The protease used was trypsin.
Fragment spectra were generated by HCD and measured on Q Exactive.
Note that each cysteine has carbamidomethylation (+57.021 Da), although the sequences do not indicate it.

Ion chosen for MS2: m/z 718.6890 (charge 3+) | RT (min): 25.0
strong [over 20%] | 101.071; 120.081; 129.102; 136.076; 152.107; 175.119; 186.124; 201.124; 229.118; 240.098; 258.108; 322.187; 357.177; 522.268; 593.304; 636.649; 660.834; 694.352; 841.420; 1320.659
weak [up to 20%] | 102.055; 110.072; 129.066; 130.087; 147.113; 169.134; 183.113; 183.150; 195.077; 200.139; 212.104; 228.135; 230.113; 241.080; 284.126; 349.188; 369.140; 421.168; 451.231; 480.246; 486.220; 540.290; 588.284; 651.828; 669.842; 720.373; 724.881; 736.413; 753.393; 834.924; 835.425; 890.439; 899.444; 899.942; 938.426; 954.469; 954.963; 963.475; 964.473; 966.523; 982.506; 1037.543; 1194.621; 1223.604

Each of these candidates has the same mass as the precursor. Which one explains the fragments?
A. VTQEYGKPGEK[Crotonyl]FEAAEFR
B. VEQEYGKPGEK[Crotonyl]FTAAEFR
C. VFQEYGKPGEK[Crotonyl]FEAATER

B, VEQEYGKPGEK[Crotonyl]FTAAEFR. The b and y ion matches total 6 for A, 19 for B and 4 for C.

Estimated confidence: 99%
Fragment matches:
m/z 101.071: Q immonium
m/z 102.055: E immonium
m/z 120.081: F immonium
m/z 136.076: Y immonium
m/z 175.119: y1
m/z 186.124: internal GK
m/z 201.124: a2
m/z 229.118: b2
m/z 230.113: internal EQ-CO
m/z 240.098: internal EQ-H2O
m/z 258.108: internal EQ
m/z 284.126: internal PGE
m/z 322.187: y2
m/z 349.188: internal YGK
m/z 357.177: b3
m/z 451.231: y3
m/z 480.246: internal PGEK[Crotonyl]
m/z 486.220: b4
m/z 522.268: y4
m/z 593.304: y5
m/z 651.828: y11-H2O^2+
m/z 660.834: y11^2+
m/z 694.352: y6
m/z 724.881: y12^2+
m/z 753.393: y13^2+
m/z 834.924: y14^2+
m/z 835.425: y14^2+ 13C
m/z 841.420: y7
m/z 890.439: y15-H2O^2+
m/z 899.444: y15^2+
m/z 899.942: y15^2+ 13C
m/z 954.469: y16-H2O^2+
m/z 954.963: y16-NH3^2+
m/z 963.475: y16^2+
m/z 1037.543: y8
m/z 1223.604: y10
m/z 1320.659: y11